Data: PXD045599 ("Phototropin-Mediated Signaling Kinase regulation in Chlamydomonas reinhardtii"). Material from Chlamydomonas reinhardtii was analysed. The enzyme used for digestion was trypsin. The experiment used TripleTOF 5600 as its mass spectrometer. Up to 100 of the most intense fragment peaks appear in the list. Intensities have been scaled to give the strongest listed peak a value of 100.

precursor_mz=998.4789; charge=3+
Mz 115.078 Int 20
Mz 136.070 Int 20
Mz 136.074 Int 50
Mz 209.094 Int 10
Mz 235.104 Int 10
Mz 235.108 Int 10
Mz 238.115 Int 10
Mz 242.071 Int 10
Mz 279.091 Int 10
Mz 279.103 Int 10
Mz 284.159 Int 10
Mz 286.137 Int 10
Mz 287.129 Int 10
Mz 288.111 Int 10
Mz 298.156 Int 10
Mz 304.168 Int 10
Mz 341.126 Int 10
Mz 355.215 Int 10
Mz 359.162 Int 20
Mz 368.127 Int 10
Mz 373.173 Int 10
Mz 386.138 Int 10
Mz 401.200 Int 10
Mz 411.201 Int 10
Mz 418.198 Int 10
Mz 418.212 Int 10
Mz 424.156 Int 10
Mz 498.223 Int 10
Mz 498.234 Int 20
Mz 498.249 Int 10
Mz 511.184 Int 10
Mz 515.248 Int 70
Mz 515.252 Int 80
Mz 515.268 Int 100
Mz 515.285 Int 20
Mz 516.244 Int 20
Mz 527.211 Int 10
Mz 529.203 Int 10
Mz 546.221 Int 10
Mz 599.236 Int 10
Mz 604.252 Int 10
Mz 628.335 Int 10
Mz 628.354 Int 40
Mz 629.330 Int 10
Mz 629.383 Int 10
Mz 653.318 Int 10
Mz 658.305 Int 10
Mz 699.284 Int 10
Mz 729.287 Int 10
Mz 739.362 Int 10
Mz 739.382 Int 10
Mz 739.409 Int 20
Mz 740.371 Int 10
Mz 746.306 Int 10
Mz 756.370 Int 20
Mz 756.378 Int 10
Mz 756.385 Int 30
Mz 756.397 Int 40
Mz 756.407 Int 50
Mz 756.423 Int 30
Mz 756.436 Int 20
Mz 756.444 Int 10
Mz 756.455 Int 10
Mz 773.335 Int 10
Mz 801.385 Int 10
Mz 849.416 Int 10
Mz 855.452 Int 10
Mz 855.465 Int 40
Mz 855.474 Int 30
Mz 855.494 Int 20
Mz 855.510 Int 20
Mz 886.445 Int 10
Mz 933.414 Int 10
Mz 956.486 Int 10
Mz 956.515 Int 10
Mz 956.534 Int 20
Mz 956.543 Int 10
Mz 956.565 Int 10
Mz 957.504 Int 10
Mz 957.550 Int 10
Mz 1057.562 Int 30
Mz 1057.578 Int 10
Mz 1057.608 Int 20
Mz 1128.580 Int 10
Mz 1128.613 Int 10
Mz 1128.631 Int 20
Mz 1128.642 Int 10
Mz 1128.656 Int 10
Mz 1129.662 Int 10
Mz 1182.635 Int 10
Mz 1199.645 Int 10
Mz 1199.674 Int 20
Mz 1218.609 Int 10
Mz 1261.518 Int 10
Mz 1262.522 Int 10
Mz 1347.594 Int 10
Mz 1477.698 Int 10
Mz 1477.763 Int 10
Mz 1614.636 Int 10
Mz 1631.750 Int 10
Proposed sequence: [Carbamyl]-VGSDGSAELKEDDGIDYAATTVQLPGGER, 35%
What each peak is: 418.20 -> y4 | 515.25 -> y5 | 628.34 -> y6 | 756.40 -> y7 | 855.47 -> y8 | 956.52 -> y9 | 1057.56 -> y10 | 1128.61 -> y11 | 1199.65 -> y12 | 739.36 -> y14++ | 546.22 -> b6 | 746.31 -> b8 | 933.41 -> b18++ | 498.23 -> y5-NH3 | 739.38 -> y7-NH3 | 599.24 -> b7-H2O | 286.14 -> internal DGI | 373.17 -> internal KED | 401.20 -> internal SAEL | 136.07 -> imm(Y)